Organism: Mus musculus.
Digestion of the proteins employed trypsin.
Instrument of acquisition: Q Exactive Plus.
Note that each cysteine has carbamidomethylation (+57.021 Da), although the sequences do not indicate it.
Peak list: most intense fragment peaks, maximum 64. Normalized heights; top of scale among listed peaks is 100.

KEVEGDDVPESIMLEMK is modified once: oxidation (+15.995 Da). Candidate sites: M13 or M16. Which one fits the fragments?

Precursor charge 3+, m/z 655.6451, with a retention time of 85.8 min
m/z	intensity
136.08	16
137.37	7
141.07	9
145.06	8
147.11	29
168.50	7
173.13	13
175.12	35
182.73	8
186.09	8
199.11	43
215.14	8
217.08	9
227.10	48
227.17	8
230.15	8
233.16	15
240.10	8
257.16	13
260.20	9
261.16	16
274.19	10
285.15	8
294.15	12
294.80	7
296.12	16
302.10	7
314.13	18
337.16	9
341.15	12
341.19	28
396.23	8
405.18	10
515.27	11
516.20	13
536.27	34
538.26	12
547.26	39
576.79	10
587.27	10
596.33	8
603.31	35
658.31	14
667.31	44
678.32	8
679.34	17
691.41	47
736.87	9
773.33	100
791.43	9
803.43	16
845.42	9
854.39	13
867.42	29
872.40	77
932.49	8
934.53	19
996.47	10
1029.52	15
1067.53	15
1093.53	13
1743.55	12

So it is M16: KEVEGDDVPESIMLEM(+15.99)K. The fragment evidence, y2 at 294.15 and y4 at 536.27, agrees with M16 but not with M13.

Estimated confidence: 0.99
Fragment matches: 147.11: y1 | 230.15: a2 | 294.15: y2 | 296.12: int. PES-H2O | 314.13: int. PES | 405.18: y3-H2O | 515.27: y9-CH4SO^2+ | 536.27: y4 | 538.26: y9-H2O^2+ | 547.26: y9^2+ | 603.31: y5-CH4SO | 658.31: b6 | 667.31: y5 | 773.33: b7 | 803.43: y7-CH4SO | 854.39: y15^2+ | 867.42: y7 | 872.40: b8 | 996.47: y8 | 1029.52: y9-CH4SO | 1093.53: y9